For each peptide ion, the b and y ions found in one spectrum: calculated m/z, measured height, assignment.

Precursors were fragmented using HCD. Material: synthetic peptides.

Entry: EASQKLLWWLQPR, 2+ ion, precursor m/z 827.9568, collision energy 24
175.12 11 y1
201.09 9 b2
272.17 61 y2
400.23 41 y3
416.18 15 b4
513.31 26 y4
544.27 11 b5
620.37 11 y9++
657.36 47 b6
684.40 10 y10++
699.39 74 y5
727.92 22 y11++
763.44 27 y12++
770.44 57 b7
885.47 100 y6
956.52 27 b8
998.56 70 y7
1111.64 65 y8
1142.60 11 b9
1239.74 27 y9
1255.68 23 b10
1383.74 35 b11

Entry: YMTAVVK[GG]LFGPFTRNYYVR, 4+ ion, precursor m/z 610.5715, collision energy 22
175.12 4 y1
295.11 18 b2
396.16 4 b3
405.88 3 y9+++
454.24 4 b7++
467.20 3 b4
473.91 5 y11+++
566.26 13 b5
592.32 30 y13+++
608.32 32 y9++
625.34 21 y14+++
636.83 62 y10++
658.36 22 y15+++
665.33 11 b6
682.04 14 y16+++
710.36 67 y11++
715.72 100 y17+++
759.41 18 y18+++
766.90 37 y12++
785.41 6 b13++
887.97 16 y13++
907.47 4 b7
937.51 10 y14++
987.04 6 y15++

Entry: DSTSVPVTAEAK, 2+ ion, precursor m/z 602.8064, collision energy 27
203.07 3 b2
218.15 1 y2
304.11 1 b3
358.20 6 y7++
391.15 3 b4
407.74 1 y8++
418.23 1 y4
490.21 3 b5
519.28 3 y5
618.35 1 y6
715.40 100 y7
814.47 8 y8
901.50 11 y9
1002.55 3 y10

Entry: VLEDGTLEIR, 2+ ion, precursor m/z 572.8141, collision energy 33
175.12 10 y1
213.16 41 b2
288.20 18 y2
342.20 3 b3
417.25 10 y3
457.23 1 b4
523.28 2 y9++
530.33 11 y4
631.38 6 y5
688.40 41 y6
803.43 49 y7
932.47 100 y8
1045.55 15 y9

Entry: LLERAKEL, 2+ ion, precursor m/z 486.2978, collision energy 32
132.10 22 y1
227.18 24 b2
261.14 4 y2
356.23 6 b6++
373.21 6 y6++
389.24 4 y3
420.75 59 b7++
429.76 33 y7++
460.28 2 y4
512.32 9 b4
583.36 7 b5
616.38 10 y5
711.45 56 b6
745.42 100 y6
840.49 19 b7
858.50 92 y7